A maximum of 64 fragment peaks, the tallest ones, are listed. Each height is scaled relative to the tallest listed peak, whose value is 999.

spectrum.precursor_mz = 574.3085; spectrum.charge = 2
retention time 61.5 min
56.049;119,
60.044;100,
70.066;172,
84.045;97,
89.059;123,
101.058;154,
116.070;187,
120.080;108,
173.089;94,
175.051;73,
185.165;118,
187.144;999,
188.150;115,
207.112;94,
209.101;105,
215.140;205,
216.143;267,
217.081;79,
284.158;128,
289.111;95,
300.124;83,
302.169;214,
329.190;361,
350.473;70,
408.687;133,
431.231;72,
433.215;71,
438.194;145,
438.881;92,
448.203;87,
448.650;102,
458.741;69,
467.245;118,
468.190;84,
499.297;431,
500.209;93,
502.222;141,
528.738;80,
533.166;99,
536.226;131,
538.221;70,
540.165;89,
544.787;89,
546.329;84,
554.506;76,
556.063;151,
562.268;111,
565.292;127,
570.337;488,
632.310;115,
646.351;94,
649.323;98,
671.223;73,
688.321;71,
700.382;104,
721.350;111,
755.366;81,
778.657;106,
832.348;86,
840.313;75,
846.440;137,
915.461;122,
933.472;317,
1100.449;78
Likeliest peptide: TLSFEAGLPGR (prob. 98%)
Precursor error: -0.8 ppm
Matched intensity: 48%
Backbone bonds with an ion: 5 of 10
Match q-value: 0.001
Source protein: Lipoprotein (HFX_0491, I3R1W2)
Location: 133-143
Taxon: Haloferax mediterranei
Neutral mass: 1146.602 Da
Peak annotations:
60.044	Imm-S
70.066	Imm-P
84.045	Imm-E-18
120.080	Imm-F
187.144	a2
215.140	b2
284.158	b3-18
302.169	b3
329.190	y3
431.231	b4-18
467.245	y9^2
499.297	y5
565.292	parent-18^2
570.337	y6
649.323	b6
688.321	b7-18
846.440	y8
915.461	y9-18
933.472	y9

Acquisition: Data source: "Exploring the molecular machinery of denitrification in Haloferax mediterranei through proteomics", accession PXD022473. The sample derives from Haloferax mediterranei ATCC 33500. The sample: strain: R-4 (ATCC 33500); material: membrane fraction (detergent micelles); genotype: wild type; treatment: anaerobic with 50 mM nitrate (denitrifying); time: 6 days anaerobic incubation; medium: 20% salt water with 0.5% yeast extract; extract: Triton X-100 solubilised membrane proteins; method: reversed-phase peptide LC, positive ESI QTOF, Auto MS/MS. The protease here was trypsin. Spectra were acquired by CID fragmentation.